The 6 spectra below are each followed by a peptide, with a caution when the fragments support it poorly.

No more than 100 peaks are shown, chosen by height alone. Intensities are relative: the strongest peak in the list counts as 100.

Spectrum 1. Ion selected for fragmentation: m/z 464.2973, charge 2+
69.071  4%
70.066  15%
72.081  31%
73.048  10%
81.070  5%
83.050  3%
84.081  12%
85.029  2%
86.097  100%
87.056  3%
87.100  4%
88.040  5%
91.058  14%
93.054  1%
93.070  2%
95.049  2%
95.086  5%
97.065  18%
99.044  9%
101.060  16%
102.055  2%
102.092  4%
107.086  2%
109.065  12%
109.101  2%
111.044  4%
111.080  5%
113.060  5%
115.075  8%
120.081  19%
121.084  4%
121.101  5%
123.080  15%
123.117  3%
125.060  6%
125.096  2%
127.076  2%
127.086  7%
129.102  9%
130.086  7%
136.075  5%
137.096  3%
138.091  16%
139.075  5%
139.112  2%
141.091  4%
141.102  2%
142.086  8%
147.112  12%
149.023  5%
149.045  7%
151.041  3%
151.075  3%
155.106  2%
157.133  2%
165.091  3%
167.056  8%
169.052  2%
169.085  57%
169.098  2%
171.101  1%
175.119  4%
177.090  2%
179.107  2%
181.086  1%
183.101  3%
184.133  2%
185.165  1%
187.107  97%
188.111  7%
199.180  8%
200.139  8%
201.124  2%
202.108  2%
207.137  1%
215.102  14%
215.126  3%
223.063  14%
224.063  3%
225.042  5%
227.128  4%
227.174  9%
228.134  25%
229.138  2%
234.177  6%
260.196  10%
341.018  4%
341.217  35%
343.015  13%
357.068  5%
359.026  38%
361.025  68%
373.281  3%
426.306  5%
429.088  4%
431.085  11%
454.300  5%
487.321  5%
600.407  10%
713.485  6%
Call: DVILNIIK
P(correct): 0.98
Ion assignments: 72.081 V immonium; 84.081 K-NH3 immonium; 86.097 L/I immonium; 87.056 N immonium; 87.100 L/I immonium isotope; 88.040 a1; 129.102 y1-H2O; 130.086 y1-NH3; 147.112 y1; 187.107 a2; 188.111 a2 isotope; 215.102 b2; 260.196 y2; 341.217 internal-ILN; 373.281 y3; 454.300 internal-ILNI; 487.321 y4; 600.407 y5; 713.485 y6

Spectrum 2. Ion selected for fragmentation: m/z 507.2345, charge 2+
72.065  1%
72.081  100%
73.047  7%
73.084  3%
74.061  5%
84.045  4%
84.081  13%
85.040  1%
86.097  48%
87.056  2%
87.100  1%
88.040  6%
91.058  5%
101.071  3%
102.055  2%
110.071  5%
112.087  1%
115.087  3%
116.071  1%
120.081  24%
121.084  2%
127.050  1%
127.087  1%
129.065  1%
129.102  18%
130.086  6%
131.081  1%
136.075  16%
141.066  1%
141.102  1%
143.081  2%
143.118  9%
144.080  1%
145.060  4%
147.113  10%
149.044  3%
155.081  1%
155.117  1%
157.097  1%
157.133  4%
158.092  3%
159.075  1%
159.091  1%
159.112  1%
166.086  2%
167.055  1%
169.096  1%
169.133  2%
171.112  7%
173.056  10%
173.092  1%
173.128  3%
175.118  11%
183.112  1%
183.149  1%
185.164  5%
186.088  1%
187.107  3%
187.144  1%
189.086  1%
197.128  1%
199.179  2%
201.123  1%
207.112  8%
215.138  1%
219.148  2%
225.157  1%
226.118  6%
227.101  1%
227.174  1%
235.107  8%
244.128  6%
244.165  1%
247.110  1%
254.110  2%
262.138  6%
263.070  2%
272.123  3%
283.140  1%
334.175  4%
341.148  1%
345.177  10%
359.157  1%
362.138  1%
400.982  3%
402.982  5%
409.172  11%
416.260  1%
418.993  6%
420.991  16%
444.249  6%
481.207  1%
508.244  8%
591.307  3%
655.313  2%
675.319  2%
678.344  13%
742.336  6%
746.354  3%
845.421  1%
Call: DGVSFVM[Oxidation]DK
P(correct): 0.85
Ion assignments: 72.081 V immonium; 73.084 V immonium isotope; 84.081 K-NH3 immonium; 88.040 a1; 120.081 F immonium; 121.084 F immonium isotope; 129.102 y1-H2O; 130.086 y1-NH3; 145.060 a2; 147.113 y1; 173.056 b2; 244.128 a3; 254.110 b3-H2O; 262.138 y2; 272.123 b3; 334.175 internal-VSF; 341.148 b4-H2O; 345.177 y3-CH4SO; 359.157 b4; 362.138 internal-VM[Oxidation]D; 409.172 y3; 481.207 internal-SFVM[Oxidation]; 591.307 y5-CH4SO; 655.313 y5; 678.344 y6-CH4SO; 742.336 y6

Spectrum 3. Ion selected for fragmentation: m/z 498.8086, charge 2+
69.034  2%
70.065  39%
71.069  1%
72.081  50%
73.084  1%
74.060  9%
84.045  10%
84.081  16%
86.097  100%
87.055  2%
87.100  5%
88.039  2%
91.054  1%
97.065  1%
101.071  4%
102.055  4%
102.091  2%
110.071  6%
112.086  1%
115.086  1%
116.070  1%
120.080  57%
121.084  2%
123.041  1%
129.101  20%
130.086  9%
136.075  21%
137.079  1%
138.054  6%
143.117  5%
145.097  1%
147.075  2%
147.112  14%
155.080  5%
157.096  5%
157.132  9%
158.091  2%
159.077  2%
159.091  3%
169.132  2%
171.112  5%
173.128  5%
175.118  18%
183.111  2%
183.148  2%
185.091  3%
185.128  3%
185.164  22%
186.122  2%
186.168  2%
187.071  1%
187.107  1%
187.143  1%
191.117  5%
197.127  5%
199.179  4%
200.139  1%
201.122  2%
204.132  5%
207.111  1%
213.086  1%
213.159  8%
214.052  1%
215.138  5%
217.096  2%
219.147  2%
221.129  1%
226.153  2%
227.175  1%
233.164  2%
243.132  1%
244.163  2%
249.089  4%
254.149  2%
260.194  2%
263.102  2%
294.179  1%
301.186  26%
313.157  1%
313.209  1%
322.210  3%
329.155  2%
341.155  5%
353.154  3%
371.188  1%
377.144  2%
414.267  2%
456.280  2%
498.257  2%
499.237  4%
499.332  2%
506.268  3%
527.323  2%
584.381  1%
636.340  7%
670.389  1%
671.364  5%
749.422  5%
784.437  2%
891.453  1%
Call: VLLGEALPGK
P(correct): 0.65
Ion assignments: 70.065 P immonium; 71.069 P immonium isotope; 72.081 V immonium; 73.084 V immonium isotope; 84.045 E-H2O immonium; 84.081 K-NH3 immonium; 86.097 L/I immonium; 87.100 L/I immonium isotope; 102.055 E immonium; 129.101 y1-H2O; 130.086 y1-NH3; 143.117 internal-LG-CO; 147.112 y1; 155.080 internal-PG; 157.132 internal-AL-CO; 159.077 internal-GE-CO; 171.112 internal-LG; 185.128 internal-AL; 185.164 a2; 186.122 y2-H2O; 186.168 a2 isotope; 187.071 internal-GE; 187.107 y2-NH3; 199.179 internal-LL-CO; 204.132 y2; 213.159 b2; 227.175 internal-LL; 301.186 y3; 371.188 internal-LGEA; 414.267 y4; 671.364 y7; 784.437 y8

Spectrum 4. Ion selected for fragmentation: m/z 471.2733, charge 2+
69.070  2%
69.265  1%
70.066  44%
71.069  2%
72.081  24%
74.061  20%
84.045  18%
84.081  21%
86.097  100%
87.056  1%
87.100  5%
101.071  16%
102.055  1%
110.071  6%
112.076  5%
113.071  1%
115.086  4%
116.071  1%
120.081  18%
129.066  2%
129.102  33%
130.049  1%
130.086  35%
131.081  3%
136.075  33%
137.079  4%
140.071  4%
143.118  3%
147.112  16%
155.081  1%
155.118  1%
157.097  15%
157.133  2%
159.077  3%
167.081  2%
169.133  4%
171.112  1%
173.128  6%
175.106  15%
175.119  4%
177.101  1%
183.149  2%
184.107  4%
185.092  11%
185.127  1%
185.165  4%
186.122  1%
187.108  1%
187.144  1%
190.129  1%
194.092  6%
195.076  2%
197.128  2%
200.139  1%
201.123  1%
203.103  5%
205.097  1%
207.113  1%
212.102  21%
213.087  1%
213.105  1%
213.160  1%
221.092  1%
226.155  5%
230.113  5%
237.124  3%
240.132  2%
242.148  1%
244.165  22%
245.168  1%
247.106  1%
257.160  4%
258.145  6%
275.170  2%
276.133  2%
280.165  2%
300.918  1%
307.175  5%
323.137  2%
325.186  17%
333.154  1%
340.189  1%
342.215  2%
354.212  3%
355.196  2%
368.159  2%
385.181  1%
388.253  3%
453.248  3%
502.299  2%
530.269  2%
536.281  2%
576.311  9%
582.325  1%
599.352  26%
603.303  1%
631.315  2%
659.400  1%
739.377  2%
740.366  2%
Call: QTIPNLQK
P(correct): 0.95
Ion assignments: 70.066 P immonium; 71.069 P immonium isotope; 74.061 T immonium; 84.045 Q-NH3 immonium; 84.081 K-NH3 immonium; 86.097 L/I immonium; 87.056 N immonium; 87.100 L/I immonium isotope; 101.071 a1; 129.102 y1-H2O; 130.086 y1-NH3; 147.112 y1; 212.102 b2-H2O; 213.087 b2-NH3; 213.105 b2-H2O isotope; 230.113 b2; 242.148 internal-LQ; 257.160 y2-H2O; 258.145 y2-NH3; 275.170 y2; 325.186 b3-H2O; 388.253 y3; 453.248 internal-PNLQ; 502.299 y4; 536.281 b5-H2O; 582.325 y5-NH3; 599.352 y5

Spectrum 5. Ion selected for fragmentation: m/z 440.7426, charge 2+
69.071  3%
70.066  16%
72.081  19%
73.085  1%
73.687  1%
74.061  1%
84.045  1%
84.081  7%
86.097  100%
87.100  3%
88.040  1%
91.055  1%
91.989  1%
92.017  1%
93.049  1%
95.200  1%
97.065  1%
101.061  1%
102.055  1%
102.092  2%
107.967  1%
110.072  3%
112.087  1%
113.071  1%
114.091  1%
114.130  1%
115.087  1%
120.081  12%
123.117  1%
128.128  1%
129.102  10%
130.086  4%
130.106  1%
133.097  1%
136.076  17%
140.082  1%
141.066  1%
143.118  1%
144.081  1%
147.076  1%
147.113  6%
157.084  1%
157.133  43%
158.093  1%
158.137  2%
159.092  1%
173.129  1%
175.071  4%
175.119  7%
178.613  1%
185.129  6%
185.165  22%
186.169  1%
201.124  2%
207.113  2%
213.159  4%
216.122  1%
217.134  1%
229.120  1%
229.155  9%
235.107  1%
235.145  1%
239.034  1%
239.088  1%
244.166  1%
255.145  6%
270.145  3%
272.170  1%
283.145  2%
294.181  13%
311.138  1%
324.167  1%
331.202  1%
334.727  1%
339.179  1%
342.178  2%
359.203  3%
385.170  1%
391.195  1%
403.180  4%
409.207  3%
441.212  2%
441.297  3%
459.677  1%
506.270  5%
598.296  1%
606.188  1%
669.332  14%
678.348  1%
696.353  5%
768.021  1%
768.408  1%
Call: AISSLDFK
P(correct): 0.50
Ion assignments: 84.081 K-NH3 immonium; 86.097 L/I immonium; 87.100 L/I immonium isotope; 88.040 D immonium; 120.081 F immonium; 129.102 y1-H2O; 130.086 y1-NH3; 130.106 y1-H2O isotope; 147.076 internal-SS-CO; 147.113 y1; 157.133 a2; 158.137 a2 isotope; 173.129 internal-IS-CO; 175.071 internal-SS; 185.129 b2; 201.124 internal-IS; 229.120 internal-LD; 244.166 a3; 294.181 y2; 391.195 y3-H2O; 403.180 internal-SSLD; 409.207 y3; 678.348 y6-H2O; 696.353 y6

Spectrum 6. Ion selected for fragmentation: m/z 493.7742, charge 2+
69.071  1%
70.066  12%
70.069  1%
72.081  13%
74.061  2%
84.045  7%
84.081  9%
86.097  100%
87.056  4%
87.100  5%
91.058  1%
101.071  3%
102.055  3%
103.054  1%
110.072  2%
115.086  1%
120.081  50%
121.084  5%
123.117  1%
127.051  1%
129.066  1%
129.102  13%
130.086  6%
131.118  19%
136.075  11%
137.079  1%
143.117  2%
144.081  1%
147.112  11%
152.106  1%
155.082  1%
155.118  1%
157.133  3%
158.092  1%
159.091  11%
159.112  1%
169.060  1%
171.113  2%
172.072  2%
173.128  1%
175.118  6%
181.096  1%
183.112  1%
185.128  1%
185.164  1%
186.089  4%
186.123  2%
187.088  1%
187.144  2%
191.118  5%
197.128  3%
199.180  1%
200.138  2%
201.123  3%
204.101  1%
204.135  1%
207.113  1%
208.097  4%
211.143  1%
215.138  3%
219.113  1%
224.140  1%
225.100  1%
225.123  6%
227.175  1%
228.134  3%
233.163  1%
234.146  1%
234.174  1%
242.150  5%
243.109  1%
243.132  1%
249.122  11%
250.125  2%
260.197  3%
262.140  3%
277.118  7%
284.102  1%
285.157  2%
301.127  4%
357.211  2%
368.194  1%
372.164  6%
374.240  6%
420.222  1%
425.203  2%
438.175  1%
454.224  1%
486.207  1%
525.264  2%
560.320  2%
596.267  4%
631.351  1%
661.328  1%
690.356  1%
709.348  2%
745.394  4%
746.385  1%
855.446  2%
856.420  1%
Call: LQNAWNLK
P(correct): 0.85
Ion assignments: 84.045 Q-NH3 immonium; 84.081 K-NH3 immonium; 86.097 L/I immonium; 87.056 N immonium; 87.100 L/I immonium isotope; 101.071 Q immonium; 129.102 y1-H2O; 130.086 y1-NH3; 147.112 y1; 159.091 W immonium; 224.140 b2-H2O; 225.123 b2-NH3; 242.150 b2; 260.197 y2; 357.211 y3-NH3; 372.164 internal-NAW; 374.240 y3; 486.207 internal-NAWN; 560.320 y4; 631.351 y5; 709.348 b6-H2O; 745.394 y6

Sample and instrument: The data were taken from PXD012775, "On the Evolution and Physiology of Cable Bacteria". Origin (species): Candidatus Electronema. Metaproteomics of freshwater sediment enriched in the cable bacterium Candidatus Electronema sp. GS, used to support genome-based models of sulfide oxidation, carbon fixation and long-distance electron transport. Lysate aliquots were solubilized in water or 20–100% formic acid to depolymerize resistant proteins before label-free proteomics. Enzyme used for proteolysis: trypsin. MS/MS acquired on Q Exactive. Processing: isotope clusters collapsed and converted to charge 1; other peaks left as measured.